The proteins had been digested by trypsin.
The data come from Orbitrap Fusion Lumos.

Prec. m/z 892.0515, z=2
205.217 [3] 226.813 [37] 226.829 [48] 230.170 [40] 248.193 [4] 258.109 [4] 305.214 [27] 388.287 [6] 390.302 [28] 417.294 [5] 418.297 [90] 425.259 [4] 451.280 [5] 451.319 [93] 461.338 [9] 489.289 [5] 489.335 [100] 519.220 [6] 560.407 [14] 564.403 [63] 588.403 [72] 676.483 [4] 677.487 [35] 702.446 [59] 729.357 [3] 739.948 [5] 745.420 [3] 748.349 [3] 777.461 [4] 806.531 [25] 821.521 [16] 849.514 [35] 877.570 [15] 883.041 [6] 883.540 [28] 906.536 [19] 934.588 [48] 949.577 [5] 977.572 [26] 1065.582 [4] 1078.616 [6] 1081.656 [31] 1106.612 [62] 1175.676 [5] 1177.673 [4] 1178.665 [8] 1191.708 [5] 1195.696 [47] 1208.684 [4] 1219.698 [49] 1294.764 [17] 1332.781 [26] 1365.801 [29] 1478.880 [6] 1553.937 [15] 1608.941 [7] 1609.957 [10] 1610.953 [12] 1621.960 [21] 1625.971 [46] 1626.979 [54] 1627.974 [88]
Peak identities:
* 489.335 = b2
* 451.319 = y1
* 418.297 = b1
* 588.403 = b3
* 564.403 = y2
* 1106.612 = b8
* 702.446 = b4
* 1219.698 = b9
* 934.588 = y6
* 1195.696 = y8
* 849.514 = b5
* 677.487 = y3
* 1081.656 = y7
* 1365.801 = y10
* 390.302 = a1
* 883.540 = p-NH3^2
* 305.214 = whole tag
* 1332.781 = b10
* 977.572 = b7
* 806.531 = y4
* 906.536 = b6
* 1294.764 = y9
* 821.521 = a5
* 877.570 = y5
* 560.407 = a3
* 461.338 = a2
* 1178.665 = y8-NH3
* 883.041 = p-H2O^2
* 1078.616 = a8
* 1191.708 = a9
* 949.577 = a7
* 258.109 = internal-GAE
Hits:
1. (+304.21)-LAVNFGAEILK(+304.21), 0.99
Molecular formula: C71[13C]14H141N15[15N]4O21
Precursor mass error: -0.9 ppm
Intensity explained: 70%
Bonds covered: 10 of 10
Residues the ladder does not order: none